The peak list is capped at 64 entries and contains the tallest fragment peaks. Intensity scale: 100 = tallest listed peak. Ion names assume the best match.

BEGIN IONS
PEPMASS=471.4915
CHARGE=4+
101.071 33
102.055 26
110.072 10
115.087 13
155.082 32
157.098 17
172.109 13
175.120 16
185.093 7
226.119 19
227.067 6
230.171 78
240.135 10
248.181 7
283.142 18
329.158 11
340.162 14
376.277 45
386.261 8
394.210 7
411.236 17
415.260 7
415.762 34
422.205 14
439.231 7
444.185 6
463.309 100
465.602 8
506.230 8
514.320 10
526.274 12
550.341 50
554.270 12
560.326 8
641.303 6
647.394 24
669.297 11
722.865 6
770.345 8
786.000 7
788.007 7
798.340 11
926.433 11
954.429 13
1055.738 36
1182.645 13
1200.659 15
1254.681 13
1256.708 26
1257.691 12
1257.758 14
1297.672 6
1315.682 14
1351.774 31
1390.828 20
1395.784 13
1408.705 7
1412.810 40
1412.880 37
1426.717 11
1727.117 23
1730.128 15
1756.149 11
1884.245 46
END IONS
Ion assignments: y1 at 376.277 | y2 at 463.309 | y3 at 550.341 | y4 at 647.394 | y9 at 1200.659 | y10 at 1315.682 | y11++ at 722.865 | b2 at 155.082 | b3 at 283.142 | b4 at 340.162 | b5 at 439.231 | b10++ at 506.230 | y9-H2O at 1182.645 | y10-H2O at 1297.672 | y11-H2O at 1426.717 | b5-NH3 at 422.205 | a5 at 411.236 | int GDR at 329.158 | int DGDR at 444.185 | Imm-Q at 101.071 | Imm-E at 102.055 | whole tag at 230.171
Plausible peptides:
  GPQGVEDGDRPQPSSK(+229.16) - secure
Modified residues: a TMT 6/10/11-plex tag on K16 | Formula: C75[13C]4H128N23[15N]O29 | Precursor error: -0.8 ppm | Intensity explained: 46% | Bonds covered: 11 of 15 | Species: Homo sapiens | Observed mass: 1881.937 Da

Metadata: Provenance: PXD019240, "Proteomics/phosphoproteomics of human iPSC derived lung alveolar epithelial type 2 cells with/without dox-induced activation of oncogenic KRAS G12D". Sample origin: Homo sapiens. The digest was prepared with trypsin. MS used: Q Exactive HF-X. The software merged each recognised isotope cluster into one peak at charge 1.